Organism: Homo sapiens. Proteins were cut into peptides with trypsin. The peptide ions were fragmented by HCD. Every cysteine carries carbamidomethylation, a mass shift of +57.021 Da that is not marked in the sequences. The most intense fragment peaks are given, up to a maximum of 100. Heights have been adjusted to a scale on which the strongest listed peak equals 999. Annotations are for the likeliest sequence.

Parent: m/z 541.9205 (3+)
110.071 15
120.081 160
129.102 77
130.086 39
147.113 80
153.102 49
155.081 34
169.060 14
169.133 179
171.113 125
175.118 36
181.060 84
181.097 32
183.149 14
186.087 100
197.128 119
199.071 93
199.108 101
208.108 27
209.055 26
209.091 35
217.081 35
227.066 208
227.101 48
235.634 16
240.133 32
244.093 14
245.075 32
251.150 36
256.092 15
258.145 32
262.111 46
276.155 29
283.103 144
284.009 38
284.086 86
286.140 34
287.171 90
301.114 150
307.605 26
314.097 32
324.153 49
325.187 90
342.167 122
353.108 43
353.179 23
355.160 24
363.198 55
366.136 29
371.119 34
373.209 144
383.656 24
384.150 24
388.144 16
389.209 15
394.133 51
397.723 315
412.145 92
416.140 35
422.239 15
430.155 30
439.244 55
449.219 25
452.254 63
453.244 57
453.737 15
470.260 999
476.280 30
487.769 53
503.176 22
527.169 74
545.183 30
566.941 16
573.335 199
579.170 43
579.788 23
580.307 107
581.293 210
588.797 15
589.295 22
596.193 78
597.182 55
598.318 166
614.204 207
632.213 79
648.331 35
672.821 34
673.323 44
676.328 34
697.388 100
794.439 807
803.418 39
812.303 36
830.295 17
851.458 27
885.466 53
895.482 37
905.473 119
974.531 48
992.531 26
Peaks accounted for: 147.113 = y1 +K, 276.155 = y2 +E, 373.209 = y3 +P, 470.260 = y4 +P, 235.634 = y4(2+), 598.318 = y5 +Q, 697.388 = y6 +V, 794.439 = y7 +P, 397.723 = y7(2+), 895.482 = y8 +T, 992.531 = y9 +P, 245.075 = b2 +ED, 430.155 = b4 +GQ, 545.183 = b5 +D, 632.213 = b6 +S, 129.102 = y1-H2O, 130.086 = y1-NH3, 258.145 = y2-H2O, 452.254 = y4-H2O, 580.307 = y5-H2O, 581.293 = y5-NH3, 389.209 = y7-NH3(2+), 439.244 = y8-H2O(2+), 974.531 = y9-H2O, 487.769 = y9-H2O(2+), 588.797 = y11-H2O(2+), 589.295 = y11-NH3(2+), 227.066 = b2-H2O, 284.086 = b3-H2O, 412.145 = b4-H2O, 527.169 = b5-H2O, 614.204 = b6-H2O, 812.303 = b8-H2O, 217.081 = a2, 169.133 = PV-CO internal, 171.113 = PT-CO internal, 181.097 = PT-H2O internal, 186.087 = GQ internal, 197.128 = PV internal, 199.108 = PT internal, 209.091 = PE-H2O internal, 227.101 = PE internal, 244.093 = QD internal, 286.140 = SPT internal, 301.114 = DGQ internal, 324.153 = PPE internal, 325.187 = PVQ internal, 388.144 = GQDS internal, 416.140 = DGQD internal, 422.239 = PVQP internal, 648.331 = PVQPPE internal
Candidate peptides:
1. EDGQDSPTPVQPPEK [secure]
Modifications: none; Precursor mass error: -1.7 ppm; Neutral mass: 1622.740 Da